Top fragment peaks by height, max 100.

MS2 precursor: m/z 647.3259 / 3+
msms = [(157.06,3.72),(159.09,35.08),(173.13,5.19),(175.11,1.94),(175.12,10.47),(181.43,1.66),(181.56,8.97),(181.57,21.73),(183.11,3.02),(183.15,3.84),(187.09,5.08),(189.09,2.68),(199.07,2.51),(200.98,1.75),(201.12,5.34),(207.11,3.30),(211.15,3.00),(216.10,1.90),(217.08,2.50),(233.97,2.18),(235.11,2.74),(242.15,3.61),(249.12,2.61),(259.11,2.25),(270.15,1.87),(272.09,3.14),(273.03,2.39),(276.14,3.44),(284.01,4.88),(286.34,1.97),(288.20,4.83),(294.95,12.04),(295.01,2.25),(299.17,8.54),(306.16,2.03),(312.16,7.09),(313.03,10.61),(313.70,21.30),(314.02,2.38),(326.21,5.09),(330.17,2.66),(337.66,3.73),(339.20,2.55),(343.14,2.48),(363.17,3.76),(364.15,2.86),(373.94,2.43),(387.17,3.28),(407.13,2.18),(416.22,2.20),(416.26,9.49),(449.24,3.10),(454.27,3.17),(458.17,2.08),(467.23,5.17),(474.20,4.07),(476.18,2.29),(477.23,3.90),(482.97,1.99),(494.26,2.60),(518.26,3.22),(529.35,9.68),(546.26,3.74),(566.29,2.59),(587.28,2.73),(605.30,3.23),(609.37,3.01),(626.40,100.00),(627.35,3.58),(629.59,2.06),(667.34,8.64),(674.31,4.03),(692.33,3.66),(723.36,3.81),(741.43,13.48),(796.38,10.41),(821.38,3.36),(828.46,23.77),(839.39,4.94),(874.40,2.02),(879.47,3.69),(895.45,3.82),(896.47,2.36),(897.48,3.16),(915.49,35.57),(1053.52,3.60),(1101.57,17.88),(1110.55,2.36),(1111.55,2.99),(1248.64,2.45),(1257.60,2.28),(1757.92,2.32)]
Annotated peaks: 159.09 [Imm-W], 173.13 [a2], 175.12 [y1], 183.11 [b2-H2O], 183.15 [int. PL-CO], 189.09 [int. SE-CO], 199.07 [int. SE-H2O], 201.12 [b2], 207.11 [int. SF-CO], 211.15 [int. PL], 216.10 [int. QS], 217.08 [int. SE], 235.11 [int. SF], 242.15 [int. LQ], 276.14 [int. FQ], 288.20 [y2], 312.16 [b3-H2O], 313.70 [y5(2+)], 330.17 [b3], 339.20 [int. PLQ], 363.17 [int. FQS], 364.15 [int. SEF], 416.26 [y3], 449.24 [y8-H2O(2+)], 476.18 [int. WSSD], 477.23 [b4], 529.35 [y4], 587.28 [b5-H2O], 605.30 [b5], 609.37 [y5-NH3], 626.40 [y5], 674.31 [b6-H2O], 692.33 [b6], 723.36 [y12-H2O(2+)], 741.43 [y6], 821.38 [b7-H2O], 828.46 [y7], 839.39 [b7], 897.48 [y8-H2O], 915.49 [y8], 1101.57 [y9], 1248.64 [y10]
Call: LSEFQSFWSSDPLQIR
Confidence in the match: 99%
Mods: none | Chemical formula: C89H130N22O27 | Mass error: +4.3 ppm | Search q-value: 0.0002 | Measured neutral mass: 1938.956 Da | Order not shown by the fragments: L1-S2

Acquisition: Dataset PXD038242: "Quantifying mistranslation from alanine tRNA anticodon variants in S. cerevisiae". Origin (species): Saccharomyces cerevisiae. The sample: material: cells; medium: medium lacking leucine and uracil. The protease here was trypsin. Instrument: Orbitrap Eclipse, HCD.